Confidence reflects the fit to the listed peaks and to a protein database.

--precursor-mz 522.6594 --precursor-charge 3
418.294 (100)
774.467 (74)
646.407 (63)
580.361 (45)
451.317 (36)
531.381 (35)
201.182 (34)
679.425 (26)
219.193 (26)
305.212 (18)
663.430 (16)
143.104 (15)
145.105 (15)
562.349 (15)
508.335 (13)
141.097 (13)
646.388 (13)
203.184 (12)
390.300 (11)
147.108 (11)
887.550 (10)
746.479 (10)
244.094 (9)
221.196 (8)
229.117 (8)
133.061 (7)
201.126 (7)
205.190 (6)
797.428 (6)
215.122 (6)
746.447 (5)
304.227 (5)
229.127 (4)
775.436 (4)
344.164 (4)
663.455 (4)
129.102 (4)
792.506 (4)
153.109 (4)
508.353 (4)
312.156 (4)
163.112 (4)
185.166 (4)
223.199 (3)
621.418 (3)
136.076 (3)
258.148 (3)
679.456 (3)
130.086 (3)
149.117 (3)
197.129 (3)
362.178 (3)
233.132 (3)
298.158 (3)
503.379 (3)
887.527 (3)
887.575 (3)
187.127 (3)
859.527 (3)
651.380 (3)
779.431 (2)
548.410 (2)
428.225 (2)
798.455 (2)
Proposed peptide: (itraq8)-LLDQIVEK(itraq8)
Probability correct: 0.99
Modified residues: an iTRAQ 8-plex tag on the N-terminus and an iTRAQ 8-plex tag on K8 | Theoretical neutral mass: 1564.9650 Da | Precursor mass error: -5.5 ppm | Cleavages seen: 7 of 7 | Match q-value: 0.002 | From protein: Far upstream element-binding protein 1 (Fubp1, Q91WJ8) | Protein positions: 159-166 | Taxon: Mus musculus | Neutral mass: 1564.956 Da | Order not shown by the fragments: none
Identified fragments: 229.117 -> LD internal, 244.094 -> DQ internal, 305.212 -> intact tag, 390.300 -> a1, 418.294 -> b1, 451.317 -> y1, 503.379 -> a2, 531.381 -> b2, 562.349 -> y2-H2O, 580.361 -> y2, 646.407 -> b3, 679.425 -> y3, 774.467 -> b4, 792.506 -> y4, 887.550 -> b5

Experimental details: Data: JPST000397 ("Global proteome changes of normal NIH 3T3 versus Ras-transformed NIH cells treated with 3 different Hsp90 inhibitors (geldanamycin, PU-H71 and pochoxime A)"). Taxon: Mus musculus. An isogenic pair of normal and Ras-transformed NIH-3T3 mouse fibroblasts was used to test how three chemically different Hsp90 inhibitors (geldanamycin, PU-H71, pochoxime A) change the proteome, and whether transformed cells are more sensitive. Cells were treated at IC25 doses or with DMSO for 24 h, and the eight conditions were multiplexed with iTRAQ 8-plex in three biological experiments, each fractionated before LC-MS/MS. Conditions of this sample: material: cultured fibroblast cells; time: 24 h treatment; medium: DMEM with 10% fetal bovine serum; mixed in run: normal NIH-3T3 and Ras-transformed NIH-3T3 cells treated with vehicle (DMSO), geldanamycin, PU-H71 or pochoxime A. Digestion: trypsin. Instrument = TripleTOF 5600.